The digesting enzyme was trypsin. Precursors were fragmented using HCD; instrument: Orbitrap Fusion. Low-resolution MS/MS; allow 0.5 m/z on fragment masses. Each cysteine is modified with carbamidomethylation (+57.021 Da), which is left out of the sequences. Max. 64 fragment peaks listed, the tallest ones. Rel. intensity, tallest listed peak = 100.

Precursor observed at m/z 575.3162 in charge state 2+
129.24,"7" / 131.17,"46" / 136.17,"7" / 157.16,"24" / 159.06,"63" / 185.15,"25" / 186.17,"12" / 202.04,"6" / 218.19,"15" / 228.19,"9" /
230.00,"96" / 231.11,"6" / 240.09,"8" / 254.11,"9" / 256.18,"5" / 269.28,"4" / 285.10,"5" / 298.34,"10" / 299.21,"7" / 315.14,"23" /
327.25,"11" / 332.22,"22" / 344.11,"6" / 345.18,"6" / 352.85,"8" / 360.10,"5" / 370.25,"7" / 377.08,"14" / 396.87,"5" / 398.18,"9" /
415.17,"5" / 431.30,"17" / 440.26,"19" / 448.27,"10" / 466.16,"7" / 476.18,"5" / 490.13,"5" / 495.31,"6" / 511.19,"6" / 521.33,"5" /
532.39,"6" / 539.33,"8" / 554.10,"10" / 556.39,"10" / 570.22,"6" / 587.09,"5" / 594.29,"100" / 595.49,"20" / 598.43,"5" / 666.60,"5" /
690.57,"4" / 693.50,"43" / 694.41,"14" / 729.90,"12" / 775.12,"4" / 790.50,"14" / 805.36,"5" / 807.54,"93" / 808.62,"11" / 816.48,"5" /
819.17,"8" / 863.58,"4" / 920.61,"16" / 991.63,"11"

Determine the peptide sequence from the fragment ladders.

Taking the precursor at m/z 575.3162 with its charge of 2+, we get a neutral mass of 1148.618 Da.

y series read C-terminus first; origin at water plus a proton (19.018):
y2 218.19: +199.17 = a gap that may be A + K/Q (this step gives no order)
y3 332.22: +114.03 = N
y4 431.30: +99.08 = V
y5 594.29: +162.99 = Y
y6 693.50: +99.21 = V
y7 807.54: +114.04 = N
y8 920.61: +113.07 = L/I
y9 991.63: +71.02 = A
Remainder from the last y ion to MH+: 158.00 = a gap that may be A + S, or G + T (this step gives no order)

b ladder as read from the N-terminus, with a proton (1.007) as the base:
b2 159.06: +158.05 = a gap that may be A + S, or G + T (this step gives no order)
b3 230.00: +70.94 = A
b 556.39: +326.39 = a mass that would fit Y + Y

These singly charged ions give only part of the sequence: [158.05]ALNVYVN[199.17]. Leu and Ile weigh the same, so both are written L.

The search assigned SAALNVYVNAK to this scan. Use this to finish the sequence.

SA accounts for the 158.05 gap (calc. 158.069).
AK accounts for the 199.17 gap (calc. 199.132).
Whole peptide: calculated 1148.619 Da, measured 1148.618.

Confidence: high, 99%
Marked peaks: y2 = 218.19, y3 = 332.22, y4 = 431.30, y5 = 594.29, y6 = 693.50, y7 = 807.54, y8 = 920.61, y9 = 991.63, b2 = 159.06, b3 = 230.00, b6 = 556.39, b5-17 = 440.26, b6-17 = 539.33, a2 = 131.17, y3-17 or a4 = 315.14, a8 or y7-17 = 790.50, Y immonium = 136.17, y5 isotope = 595.49, y6 isotope = 694.41, y7 isotope = 808.62